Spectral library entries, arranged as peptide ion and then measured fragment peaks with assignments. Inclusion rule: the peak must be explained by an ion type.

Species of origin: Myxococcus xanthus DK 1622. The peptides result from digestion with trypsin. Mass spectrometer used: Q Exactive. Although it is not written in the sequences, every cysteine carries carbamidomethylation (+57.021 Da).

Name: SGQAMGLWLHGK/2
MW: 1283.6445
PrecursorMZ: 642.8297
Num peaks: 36
101.071 100 Q immonium
104.053 7 M immonium
110.072 17 H immonium
117.066 13 a2
129.102 26 y1-H2O
130.086 6 y1-NH3
145.061 39 b2
147.113 8 y1
159.092 6 W immonium
172.108 5 internal QA-CO
186.087 17 internal GQ
195.088 11 internal HG
200.103 9 internal QA
204.134 39 y2
245.124 7 a3
251.150 7 internal LH
257.125 8 internal GQA
260.106 22 internal AMG
273.119 75 b3
316.160 6 a4
323.182 8 y3-H2O
326.144 5 b4-H2O
327.129 8 b4-NH3
341.193 81 y3
344.156 46 b4
357.193 7 internal GLW
437.230 6 internal WLH
454.277 28 y4
475.195 5 b5
562.293 13 y10-NH3 2+
634.320 4 parent-NH3 2+
640.357 26 y5
753.448 11 y6
810.462 78 y7
941.503 52 y8
1012.540 47 y9
Certainty: 99%

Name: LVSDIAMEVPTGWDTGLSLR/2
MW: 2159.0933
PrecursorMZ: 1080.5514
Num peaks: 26
175.119 4 y1
185.128 2 internal IA
185.165 7 a2
203.084 2 internal AM
213.159 10 b2
316.149 6 internal SDI
332.126 3 internal AME
360.158 2 internal MEV
375.235 4 y3
387.186 7 internal SDIA
415.219 13 b4
431.193 2 internal DIAM
528.305 4 b5
544.278 2 y10-H2O 2+
571.343 2 a6
581.331 3 b6-H2O
599.340 4 b6
646.387 19 y6
730.371 3 b7
859.424 2 b8
1184.610 2 y11-H2O
1202.613 100 y11
1301.682 22 y12
1430.727 15 y13
1561.773 18 y14
1632.810 18 y15
Certainty: 99%

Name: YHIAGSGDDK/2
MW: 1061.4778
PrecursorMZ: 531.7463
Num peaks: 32
84.081 12 K-NH3 immonium
86.097 3 L/I immonium
110.072 25 H immonium
129.102 14 y1-H2O
130.086 8 y1-NH3
136.076 9 Y immonium
147.113 15 y1
185.129 1 internal IA
223.155 11 internal HI-CO
244.130 3 y2-H2O
245.113 2 y2-NH3
251.150 8 internal HI
262.140 29 y2
273.135 24 a2
301.129 100 b2
317.110 2 internal GSGD
375.113 1 internal SGDD
377.167 3 y3
396.202 2 b3-H2O
401.177 2 b8 2+
414.213 21 b3
434.189 5 y4
450.214 17 y9 2+
485.251 2 b4
521.225 4 y5
560.232 1 y6-H2O
578.242 15 y6
631.266 3 y7-H2O
649.279 38 y7
744.350 3 y8-H2O
762.362 40 y8
801.350 2 b8
Certainty: 99%